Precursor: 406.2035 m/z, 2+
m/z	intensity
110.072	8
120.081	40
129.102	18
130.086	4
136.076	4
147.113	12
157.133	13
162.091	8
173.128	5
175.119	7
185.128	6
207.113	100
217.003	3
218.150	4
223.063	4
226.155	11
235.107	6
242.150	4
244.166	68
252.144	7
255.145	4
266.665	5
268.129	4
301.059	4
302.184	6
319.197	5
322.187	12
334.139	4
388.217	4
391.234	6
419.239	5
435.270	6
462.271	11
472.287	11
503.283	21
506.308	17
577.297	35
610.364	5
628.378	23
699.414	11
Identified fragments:
147.113 y1
244.166 y2
391.234 y3
462.271 y4
577.297 y5
235.107 b2
129.102 y1-H2O
130.086 y1-NH3
226.155 y2-H2O
207.113 a2
334.139 int. FDA
120.081 immonium F
Peptide matches:
1) SFDAFPK (prob. 0.99)
Modifications: none
Calculated monoisotopic mass: 810.3912 Da
Precursor error: +1.5 ppm
Intensity explained: 59%
Backbone bonds with an ion: 5 of 6
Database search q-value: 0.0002
Protein: COPII vesicle protein (A0A0F7SFH4)
Residues: 71-77
Taxon: Phaffia rhodozyma
Residues whose order the peaks leave open: S1-F2
Probably mixed in: LAGVSIPR (2+, m/z 406.75): y1 175.119, b2 185.128, b3 242.150, y4 472.287, y6 628.378, y7 699.414

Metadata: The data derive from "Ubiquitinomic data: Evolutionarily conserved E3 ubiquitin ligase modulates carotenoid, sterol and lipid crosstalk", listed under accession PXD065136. organism=Phaffia rhodozyma. enzyme=trypsin. Precursors were fragmented using HCD; instrument: Q Exactive HF-X.